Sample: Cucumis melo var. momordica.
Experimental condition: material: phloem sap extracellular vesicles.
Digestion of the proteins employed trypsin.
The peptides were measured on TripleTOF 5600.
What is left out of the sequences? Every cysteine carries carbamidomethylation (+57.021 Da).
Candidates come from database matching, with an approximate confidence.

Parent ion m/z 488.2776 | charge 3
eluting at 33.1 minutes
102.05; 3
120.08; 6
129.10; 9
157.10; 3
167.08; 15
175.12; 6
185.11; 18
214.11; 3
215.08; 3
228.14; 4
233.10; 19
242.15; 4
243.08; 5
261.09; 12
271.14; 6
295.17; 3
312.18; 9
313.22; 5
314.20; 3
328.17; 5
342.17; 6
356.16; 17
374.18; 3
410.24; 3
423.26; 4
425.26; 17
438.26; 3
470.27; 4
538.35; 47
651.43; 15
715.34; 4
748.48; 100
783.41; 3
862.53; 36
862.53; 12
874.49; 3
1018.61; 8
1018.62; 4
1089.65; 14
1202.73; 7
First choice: EMLAGVNPLIIHR
How sure: very strong
Lower-ranked matches: n/a
PTMs: none
Chemical formula: C65H111N19O17S
Stretches of unproven order: E1-M2, G5-V6
Peak labels: a1 102.05; int. GV 157.10; y1 175.12; a2 233.10; int. LAG 242.15; b2-H2O 243.08; b2 261.09; y2 312.18; b3-H2O 356.16; b3 374.18; y7-NH3^2 423.26; y3 425.26; y4 538.35; y5 651.43; b7 715.34; y6 748.48; y7 862.53; y9 1018.61; y10 1089.65; y11 1202.73